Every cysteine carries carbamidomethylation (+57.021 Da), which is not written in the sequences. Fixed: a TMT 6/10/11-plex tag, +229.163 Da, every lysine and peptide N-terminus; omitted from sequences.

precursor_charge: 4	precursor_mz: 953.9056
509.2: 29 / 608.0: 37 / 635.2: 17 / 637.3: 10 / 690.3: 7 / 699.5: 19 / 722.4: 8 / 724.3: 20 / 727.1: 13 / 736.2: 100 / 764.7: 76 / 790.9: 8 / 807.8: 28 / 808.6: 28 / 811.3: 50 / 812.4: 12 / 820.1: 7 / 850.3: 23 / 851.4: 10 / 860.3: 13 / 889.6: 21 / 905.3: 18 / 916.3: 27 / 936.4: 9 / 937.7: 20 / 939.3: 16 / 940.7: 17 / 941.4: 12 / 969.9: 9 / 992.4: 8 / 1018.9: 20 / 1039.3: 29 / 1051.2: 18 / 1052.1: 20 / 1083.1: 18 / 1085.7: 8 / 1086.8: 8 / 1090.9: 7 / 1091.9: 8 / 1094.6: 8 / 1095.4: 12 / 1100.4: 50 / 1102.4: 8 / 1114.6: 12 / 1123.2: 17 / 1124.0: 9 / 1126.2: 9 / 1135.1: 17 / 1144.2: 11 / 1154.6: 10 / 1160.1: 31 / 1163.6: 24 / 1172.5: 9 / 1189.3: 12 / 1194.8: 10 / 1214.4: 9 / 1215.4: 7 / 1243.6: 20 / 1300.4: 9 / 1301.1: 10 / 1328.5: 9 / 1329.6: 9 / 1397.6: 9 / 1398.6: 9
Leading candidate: QGGYSQSNYNS[Phospho]PGSGQNYSGPPSSYQSSQGGYGR - 75%; QGGYSQSNYNSPGS[Phospho]GQNYSGPPSSYQSSQGGYGR - 20%
Organism: Homo sapiens
Fragment ions for the leading candidate: y5 = 509.2, y6 = 637.3, y7 = 724.3, y8 = 811.3, y9 = 939.3, y10 = 1102.4, y11 = 1189.3, y14^2 = 736.2, y15^2 = 764.7, y16^2 = 807.8, y17^2 = 889.6, b4 = 635.2, b5 = 722.4, b6 = 850.3, b9 = 1214.4, b9^2 = 608.0, b10 = 1328.5, b17^2 = 1018.9, b18^2 = 1100.4, b11-H3PO4 = 1397.6, b14-H3PO4^2 = 820.1, b18-H3PO4^2 = 1051.2, b18-H2O^2 = 1090.9, b19-H3PO4^2 = 1094.6, b20-H3PO4^2 = 1123.2, y8 13C = 812.4, b6 13C = 851.4, b9 13C = 1215.4, b11-H3PO4 13C = 1398.6

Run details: This one is from Homo sapiens. The study examines how short (3 h) amino acid withdrawal remodels the phosphoproteome of cytosolic and nuclear fractions of HEK293T cells. Fractionated samples from fed and starved cells were combined by TMT labelling, enriched for phosphopeptides and split into high-pH fractions. Recorded for this sample: strain: HEK293T; material: cells; extract: phosphopeptide enrichment (Fe-NTA); fraction: 4. The digestion used trypsin. Spectra from Orbitrap Fusion Lumos, fragmentation method CID. The fragment scans are low resolution (about ±0.5 m/z).